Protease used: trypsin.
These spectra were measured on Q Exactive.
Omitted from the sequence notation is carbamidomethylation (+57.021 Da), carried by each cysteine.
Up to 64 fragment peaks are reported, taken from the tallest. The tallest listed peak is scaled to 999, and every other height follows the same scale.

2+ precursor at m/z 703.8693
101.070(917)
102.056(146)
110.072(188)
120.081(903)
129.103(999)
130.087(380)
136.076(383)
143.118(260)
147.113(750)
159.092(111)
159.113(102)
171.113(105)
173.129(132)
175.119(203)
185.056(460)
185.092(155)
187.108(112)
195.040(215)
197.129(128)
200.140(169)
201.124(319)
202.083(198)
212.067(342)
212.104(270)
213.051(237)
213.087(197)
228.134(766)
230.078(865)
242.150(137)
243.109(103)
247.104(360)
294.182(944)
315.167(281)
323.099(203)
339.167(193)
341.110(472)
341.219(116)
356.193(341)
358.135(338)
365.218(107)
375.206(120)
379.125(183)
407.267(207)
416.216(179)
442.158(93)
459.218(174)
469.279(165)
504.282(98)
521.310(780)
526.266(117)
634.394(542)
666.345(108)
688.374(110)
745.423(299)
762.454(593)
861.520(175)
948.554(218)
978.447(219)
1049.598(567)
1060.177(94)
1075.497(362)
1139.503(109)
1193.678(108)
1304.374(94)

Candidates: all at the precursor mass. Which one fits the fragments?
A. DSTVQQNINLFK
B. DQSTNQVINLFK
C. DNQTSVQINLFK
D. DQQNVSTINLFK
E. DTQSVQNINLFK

Chosen: C (DNQTSVQINLFK). Match counts for b and y ions: 5 for A, 6 for B, 11 for C, 5 for D and 5 for E.

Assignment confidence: confident, 99%
Labelled peaks: Q immonium = 101.070, F immonium = 120.081, y1-H2O = 129.103, y1-NH3 = 130.087, y1 = 147.113, SV-CO internal = 159.113, SV internal = 187.108, VQ-CO internal = 200.140, a2 = 202.083, b2-H2O = 212.067, b2-NH3 = 213.051, VQ internal = 228.134, b2 = 230.078, QI internal = 242.150, NQ internal = 243.109, y2 = 294.182, SVQ internal = 315.167, b3-NH3 = 341.110, VQI internal = 341.219, QIN internal = 356.193, b3 = 358.135, NLF internal = 375.206, y3 = 407.267, QTSV internal = 416.216, b4-NH3 = 442.158, QINL internal = 469.279, y4-NH3 = 504.282, y4 = 521.310, y5 = 634.394, y6-NH3 = 745.423, y6 = 762.454, y7 = 861.520, y8 = 948.554, y9 = 1049.598